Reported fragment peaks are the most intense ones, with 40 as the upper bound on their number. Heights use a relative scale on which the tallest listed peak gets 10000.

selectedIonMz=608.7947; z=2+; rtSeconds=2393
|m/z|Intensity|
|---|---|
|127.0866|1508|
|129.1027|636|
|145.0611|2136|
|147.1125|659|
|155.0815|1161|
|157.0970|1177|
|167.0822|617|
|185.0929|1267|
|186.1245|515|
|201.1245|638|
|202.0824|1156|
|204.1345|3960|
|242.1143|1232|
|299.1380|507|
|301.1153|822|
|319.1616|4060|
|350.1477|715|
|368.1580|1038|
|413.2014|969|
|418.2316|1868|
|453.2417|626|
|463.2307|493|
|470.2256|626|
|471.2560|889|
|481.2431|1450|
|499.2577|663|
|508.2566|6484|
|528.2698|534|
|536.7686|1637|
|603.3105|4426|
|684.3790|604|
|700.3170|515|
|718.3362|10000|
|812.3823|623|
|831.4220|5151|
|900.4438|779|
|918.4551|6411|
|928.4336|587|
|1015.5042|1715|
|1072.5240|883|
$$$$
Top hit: SGGPSLDGQVDGK (0.99)
Calculated mass: 1215.5731 Da | Bonds covered: 10 of 12 | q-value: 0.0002 | Precursor neutral mass: 1215.575 Da | Stretches of unproven order: S1-G2, G8-Q9
Assigned peaks:
  147.11 y1
  204.13 y2
  319.16 y3
  418.23 y4
  603.31 y6
  718.34 y7
  831.42 y8
  918.46 y9
  1015.50 y10
  508.26 y10^2
  1072.52 y11
  536.77 y11^2
  145.06 b2
  202.08 b3
  299.14 b4
  129.10 y1-H2O
  186.12 y2-H2O
  900.44 y9-H2O
  368.16 b5-H2O
  481.24 b6-H2O
  127.09 internal GP-CO
  155.08 internal GP
  157.10 internal PS-CO
  167.08 internal PS-H2O
  185.09 internal PS
  201.12 internal SL
  242.11 internal GPS
  301.12 internal DGQ
  413.20 internal PSLD
  470.23 internal PSLDG

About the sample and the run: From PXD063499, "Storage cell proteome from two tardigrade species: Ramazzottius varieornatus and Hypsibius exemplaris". Species listed for the study: Ramazzottius varieornatus and Hypsibius exemplaris. Sample details: material: storage cells; treatment: starved 48 h. The digestion used trypsin. Instrument = Orbitrap Exploris 480; fragmentation = HCD.